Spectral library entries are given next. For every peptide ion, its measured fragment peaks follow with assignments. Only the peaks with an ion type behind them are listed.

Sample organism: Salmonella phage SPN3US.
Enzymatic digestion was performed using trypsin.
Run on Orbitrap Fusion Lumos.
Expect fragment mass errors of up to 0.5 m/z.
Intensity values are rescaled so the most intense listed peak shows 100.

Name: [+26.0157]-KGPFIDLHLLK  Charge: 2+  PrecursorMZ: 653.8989
1095.57:10 <y9>
1047.52:10 <b9>
998.50:7 <y8>
934.46:24 <b8>
906.46:8 <a8>
851.41:7 <y7>
798.51:7 <b7 iso1>
797.40:62 <b7>
780.43:23 <b7-NH3>
769.41:9 <a7>
738.43:10 <y6>
684.33:25 <b6>
667.31:12 <b6-NH3>
623.46:15 <y5>
569.31:10 <b5>
548.34:8 <y9^2>
541.35:7 <a5>
524.35:33 <b9^2>
510.32:17 <y4>
467.84:100 <b8^2>
456.22:7 <b4>
428.25:7 <a4>
373.28:19 <y3>
260.19:26 <y2>
242.20:7 <y2-H2O>
212.27:12 <b2>
195.14:8 <b2-NH3>
155.16:46 <b1>
147.13:30 <y1>
129.17:34 <y1-H2O>
127.23:16 <a1>
120.13:15 <immonium F>
110.17:98 <immonium H>
Match confidence: probable, 85%